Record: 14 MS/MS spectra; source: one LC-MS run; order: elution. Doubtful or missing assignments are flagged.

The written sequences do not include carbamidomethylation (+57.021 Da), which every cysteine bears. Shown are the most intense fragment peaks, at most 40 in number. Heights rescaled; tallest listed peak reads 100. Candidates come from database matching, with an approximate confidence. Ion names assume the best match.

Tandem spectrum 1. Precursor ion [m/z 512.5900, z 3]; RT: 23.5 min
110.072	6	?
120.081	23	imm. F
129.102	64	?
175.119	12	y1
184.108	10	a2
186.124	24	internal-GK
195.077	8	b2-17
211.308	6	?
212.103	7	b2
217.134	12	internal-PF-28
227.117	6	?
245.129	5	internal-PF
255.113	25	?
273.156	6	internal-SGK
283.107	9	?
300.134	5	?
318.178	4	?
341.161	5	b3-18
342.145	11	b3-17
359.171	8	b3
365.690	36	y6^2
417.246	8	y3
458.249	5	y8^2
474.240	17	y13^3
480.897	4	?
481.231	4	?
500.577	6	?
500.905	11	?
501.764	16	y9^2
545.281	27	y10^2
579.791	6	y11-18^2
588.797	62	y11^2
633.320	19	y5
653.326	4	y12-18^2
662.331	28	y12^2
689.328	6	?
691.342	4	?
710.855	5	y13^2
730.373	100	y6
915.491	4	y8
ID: NPFSSSGKPSEIER as its M+1 isotope (confident, 99%)
Elemental formula: C65H103N19O24 | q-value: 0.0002

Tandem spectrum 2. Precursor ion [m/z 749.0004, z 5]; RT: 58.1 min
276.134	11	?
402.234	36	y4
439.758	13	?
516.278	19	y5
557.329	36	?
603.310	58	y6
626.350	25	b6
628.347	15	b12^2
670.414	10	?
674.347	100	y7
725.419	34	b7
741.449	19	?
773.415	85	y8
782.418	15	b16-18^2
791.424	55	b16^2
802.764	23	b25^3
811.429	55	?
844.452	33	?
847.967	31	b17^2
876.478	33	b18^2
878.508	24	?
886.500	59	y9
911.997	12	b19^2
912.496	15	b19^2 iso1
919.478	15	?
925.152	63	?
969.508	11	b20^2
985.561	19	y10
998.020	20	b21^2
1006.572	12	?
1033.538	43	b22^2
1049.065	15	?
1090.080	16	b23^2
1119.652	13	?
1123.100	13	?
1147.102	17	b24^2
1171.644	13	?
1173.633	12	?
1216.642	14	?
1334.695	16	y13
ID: SDKPVVVVGSMRPGTALGADGALNLYDAVLVASNPASK as its M+1 isotope (confident, 99%)
Elemental formula: C163H271N45O53S | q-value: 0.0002

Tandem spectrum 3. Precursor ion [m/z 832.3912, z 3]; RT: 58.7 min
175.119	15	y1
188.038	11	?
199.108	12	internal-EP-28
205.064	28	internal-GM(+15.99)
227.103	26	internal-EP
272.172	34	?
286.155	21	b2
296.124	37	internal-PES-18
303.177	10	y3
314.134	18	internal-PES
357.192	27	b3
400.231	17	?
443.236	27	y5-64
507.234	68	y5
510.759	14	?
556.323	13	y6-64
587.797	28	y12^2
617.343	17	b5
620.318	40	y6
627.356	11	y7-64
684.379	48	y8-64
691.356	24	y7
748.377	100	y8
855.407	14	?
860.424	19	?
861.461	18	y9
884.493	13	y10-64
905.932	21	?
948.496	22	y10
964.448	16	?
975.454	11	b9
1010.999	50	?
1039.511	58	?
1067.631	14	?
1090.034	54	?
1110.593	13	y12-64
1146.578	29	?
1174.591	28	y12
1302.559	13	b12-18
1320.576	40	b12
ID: VWAFLGDGETDEPESLGAIGM(+15.99)AGR as its M+1 isotope (confident, 99%)
Elemental formula: C108H164N28O38S | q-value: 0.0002

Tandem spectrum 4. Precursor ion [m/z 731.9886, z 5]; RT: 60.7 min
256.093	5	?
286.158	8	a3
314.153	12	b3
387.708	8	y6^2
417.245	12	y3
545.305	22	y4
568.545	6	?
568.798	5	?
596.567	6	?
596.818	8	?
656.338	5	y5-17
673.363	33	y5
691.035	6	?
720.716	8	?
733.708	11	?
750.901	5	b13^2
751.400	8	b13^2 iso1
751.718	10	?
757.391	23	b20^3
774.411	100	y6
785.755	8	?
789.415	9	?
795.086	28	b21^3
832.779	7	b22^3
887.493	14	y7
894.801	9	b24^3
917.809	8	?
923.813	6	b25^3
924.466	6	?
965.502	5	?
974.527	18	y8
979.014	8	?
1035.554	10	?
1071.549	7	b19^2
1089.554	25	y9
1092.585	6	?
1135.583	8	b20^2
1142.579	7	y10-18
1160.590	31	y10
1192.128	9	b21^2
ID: (+26.02)-MGVPVHVNIEEIRKPETDAQLIADSITQQLER (unlikely, 35%)

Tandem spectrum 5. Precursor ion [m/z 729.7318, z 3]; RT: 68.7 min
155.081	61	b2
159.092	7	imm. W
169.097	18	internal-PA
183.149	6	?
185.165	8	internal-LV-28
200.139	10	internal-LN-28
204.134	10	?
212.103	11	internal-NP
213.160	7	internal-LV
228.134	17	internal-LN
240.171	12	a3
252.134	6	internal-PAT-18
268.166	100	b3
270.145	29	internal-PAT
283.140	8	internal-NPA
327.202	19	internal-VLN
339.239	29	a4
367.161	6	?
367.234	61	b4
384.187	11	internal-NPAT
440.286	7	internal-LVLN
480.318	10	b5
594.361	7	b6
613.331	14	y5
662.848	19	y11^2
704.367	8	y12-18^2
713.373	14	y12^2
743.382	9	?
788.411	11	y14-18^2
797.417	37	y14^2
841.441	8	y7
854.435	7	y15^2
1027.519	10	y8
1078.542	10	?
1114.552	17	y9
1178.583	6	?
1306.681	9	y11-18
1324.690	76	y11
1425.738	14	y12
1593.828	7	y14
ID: (+26.02)-AGLVLNPATPLSWLDHTLDK (probable, 90%)
Precursor error: +0.0 ppm | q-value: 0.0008

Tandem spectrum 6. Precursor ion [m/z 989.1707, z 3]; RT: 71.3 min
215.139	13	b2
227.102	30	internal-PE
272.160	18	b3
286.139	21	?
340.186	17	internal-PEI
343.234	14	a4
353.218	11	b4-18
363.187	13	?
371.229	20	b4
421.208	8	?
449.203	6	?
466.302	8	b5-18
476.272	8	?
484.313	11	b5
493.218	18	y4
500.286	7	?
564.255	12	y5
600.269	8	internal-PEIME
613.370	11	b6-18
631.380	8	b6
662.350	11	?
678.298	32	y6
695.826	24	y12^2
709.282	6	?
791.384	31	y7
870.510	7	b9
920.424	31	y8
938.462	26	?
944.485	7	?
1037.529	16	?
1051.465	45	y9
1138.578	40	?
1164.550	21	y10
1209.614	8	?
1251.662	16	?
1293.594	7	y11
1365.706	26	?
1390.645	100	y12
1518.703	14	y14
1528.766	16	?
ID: TLGVIFPAALTFNTGAPEIMEINAGTCR as its M+1 isotope (confident, 99%)
Elemental formula: C131H210N34O40S2 | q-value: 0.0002

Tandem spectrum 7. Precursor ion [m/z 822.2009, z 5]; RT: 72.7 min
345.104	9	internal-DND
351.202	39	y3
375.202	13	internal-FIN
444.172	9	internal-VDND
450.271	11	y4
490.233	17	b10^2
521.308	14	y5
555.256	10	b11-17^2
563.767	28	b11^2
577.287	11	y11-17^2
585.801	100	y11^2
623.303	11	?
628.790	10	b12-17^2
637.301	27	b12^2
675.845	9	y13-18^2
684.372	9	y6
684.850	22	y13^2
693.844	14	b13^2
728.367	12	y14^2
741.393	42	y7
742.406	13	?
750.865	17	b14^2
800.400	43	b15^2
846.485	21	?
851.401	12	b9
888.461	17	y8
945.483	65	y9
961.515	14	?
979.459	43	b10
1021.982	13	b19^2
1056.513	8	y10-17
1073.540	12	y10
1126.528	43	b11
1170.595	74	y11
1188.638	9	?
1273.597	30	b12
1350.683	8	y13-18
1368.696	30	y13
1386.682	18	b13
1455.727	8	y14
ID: TNAPHSATAQFFINVVDNDFLNFSSPTPQGFGYAVFGK as its M+1 isotope (confident, 98%)
Elemental formula: C190H269N47O56 | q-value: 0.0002

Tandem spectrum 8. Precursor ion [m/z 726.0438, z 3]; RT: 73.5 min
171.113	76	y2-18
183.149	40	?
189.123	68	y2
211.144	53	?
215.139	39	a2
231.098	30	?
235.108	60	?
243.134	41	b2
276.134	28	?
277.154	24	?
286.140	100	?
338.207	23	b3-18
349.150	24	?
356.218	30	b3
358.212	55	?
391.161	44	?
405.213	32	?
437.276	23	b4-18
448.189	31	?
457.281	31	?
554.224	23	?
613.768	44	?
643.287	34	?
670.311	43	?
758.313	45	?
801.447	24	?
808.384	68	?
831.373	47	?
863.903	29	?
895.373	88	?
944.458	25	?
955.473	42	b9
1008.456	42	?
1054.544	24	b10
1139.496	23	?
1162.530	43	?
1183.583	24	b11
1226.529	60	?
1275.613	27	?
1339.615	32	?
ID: EILVEN(+0.98)GQAVEYGQPLFVIG (probable, 85%)
Elemental formula: C100H154N22O32 | Precursor error: -0.2 ppm | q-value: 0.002

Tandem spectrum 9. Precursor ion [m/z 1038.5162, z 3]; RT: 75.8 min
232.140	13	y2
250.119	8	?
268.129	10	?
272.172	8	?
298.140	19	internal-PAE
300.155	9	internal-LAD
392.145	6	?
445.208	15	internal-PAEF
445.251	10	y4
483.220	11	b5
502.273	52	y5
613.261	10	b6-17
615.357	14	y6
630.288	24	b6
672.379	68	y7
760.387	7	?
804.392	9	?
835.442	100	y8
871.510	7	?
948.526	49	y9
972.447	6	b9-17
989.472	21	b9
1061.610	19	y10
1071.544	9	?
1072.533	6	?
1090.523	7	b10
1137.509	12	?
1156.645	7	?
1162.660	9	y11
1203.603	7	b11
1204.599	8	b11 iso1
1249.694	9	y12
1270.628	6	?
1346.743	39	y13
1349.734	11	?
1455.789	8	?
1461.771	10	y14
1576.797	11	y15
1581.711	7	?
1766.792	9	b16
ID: NAPAEFPYVTLADFDDPSTLIYGIGNVGR as its M+1 isotope (confident, 99%)
Elemental formula: C142H210N34O45 | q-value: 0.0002

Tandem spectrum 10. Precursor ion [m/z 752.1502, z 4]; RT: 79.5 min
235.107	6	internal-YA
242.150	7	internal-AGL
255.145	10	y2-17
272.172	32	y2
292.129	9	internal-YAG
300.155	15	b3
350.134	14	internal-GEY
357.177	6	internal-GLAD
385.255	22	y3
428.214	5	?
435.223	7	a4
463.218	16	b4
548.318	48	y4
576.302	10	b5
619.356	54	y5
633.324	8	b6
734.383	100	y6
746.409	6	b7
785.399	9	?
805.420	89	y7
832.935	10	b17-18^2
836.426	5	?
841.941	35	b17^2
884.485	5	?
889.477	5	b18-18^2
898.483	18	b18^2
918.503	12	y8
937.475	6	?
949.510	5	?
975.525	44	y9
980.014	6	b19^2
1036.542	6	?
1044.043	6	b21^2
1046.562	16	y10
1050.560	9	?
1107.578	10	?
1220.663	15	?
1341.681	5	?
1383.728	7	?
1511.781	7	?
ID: IGEYLGLTGTVIHAADALYAGLADAYLPR as its M+1 isotope (confident, 99%)
Elemental formula: C138H214N34O41 | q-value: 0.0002

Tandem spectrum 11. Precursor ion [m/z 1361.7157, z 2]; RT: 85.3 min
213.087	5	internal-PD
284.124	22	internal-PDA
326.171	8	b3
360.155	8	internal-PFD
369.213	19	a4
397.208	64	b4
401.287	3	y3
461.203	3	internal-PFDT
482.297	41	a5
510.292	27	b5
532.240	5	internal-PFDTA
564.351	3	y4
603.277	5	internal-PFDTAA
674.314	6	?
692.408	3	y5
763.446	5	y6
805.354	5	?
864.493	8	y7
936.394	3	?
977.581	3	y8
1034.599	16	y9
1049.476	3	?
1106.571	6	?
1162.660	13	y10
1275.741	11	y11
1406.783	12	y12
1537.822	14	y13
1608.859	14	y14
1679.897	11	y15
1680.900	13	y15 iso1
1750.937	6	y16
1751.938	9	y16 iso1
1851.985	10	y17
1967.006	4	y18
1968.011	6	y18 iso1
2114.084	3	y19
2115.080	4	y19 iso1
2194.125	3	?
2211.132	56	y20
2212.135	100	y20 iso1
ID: LPDAIPFDTAAAMMLQGLTAQYLIR as its M+2 isotope (confident, 99%)
Elemental formula: C123H198N30O35S2 | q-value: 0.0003

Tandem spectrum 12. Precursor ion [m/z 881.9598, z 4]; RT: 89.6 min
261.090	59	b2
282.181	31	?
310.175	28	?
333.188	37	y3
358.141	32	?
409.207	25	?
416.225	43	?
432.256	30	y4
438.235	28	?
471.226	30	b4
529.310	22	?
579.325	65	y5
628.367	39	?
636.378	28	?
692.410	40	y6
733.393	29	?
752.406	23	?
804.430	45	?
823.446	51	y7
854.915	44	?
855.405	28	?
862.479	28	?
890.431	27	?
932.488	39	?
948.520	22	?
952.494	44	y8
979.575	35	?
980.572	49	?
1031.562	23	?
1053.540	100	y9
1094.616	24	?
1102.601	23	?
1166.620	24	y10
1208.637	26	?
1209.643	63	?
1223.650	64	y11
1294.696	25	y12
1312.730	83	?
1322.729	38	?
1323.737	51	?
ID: EMLPVVDKPLIQYAVEEAMAAGITEMIFVTGR as its M+3 isotope (probable, 90%)
Elemental formula: C158H257N37O47S3 | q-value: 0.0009

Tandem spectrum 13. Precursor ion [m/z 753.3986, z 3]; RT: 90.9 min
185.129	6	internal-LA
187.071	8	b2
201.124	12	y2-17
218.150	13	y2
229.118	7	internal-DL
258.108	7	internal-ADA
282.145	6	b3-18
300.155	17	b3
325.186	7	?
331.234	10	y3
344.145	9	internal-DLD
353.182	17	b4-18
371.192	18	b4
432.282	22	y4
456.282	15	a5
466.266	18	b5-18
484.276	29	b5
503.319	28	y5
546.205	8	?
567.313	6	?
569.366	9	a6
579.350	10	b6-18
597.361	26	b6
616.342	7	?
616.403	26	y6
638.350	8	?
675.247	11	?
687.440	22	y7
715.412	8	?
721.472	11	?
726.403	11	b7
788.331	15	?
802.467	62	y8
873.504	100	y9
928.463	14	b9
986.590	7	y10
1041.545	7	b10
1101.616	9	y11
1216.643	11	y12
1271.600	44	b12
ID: EGLALIESDLDDIADALATLAK as its M+1 isotope (confident, 99%)
Elemental formula: C98H165N23O37 | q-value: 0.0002

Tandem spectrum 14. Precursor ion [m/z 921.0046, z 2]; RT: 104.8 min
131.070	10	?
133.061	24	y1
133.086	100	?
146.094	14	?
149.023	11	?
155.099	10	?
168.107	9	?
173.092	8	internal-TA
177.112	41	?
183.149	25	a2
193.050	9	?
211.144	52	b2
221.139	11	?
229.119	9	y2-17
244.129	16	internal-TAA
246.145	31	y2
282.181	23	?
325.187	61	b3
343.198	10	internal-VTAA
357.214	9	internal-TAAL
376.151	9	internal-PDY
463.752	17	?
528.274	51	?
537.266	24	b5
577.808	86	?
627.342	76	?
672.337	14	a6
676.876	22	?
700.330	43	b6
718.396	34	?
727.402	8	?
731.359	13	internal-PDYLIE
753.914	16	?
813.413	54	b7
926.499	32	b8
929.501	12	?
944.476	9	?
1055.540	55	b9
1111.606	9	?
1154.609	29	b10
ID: (+26.02)-LANPDYLIEVVVTAALN (probable, 85%)
Precursor error: -1.9 ppm | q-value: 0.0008

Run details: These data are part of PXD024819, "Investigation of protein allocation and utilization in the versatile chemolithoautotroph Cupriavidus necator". The origin of the sample is Cupriavidus necator H16. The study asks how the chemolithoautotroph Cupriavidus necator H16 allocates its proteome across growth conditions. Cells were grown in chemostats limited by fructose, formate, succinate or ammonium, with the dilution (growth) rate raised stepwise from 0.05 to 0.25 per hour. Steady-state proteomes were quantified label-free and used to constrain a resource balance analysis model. Sample details: strain: H16 (DSM 428); genome: GCA_000009285.2; material: whole cells; setting: chemostat steady state; medium: minimal medium, ammonium limitation (fructose carbon source); dilution rate: 0.20 per hour. Proteolysis was carried out with trypsin. Measured on Q Exactive HF (HCD).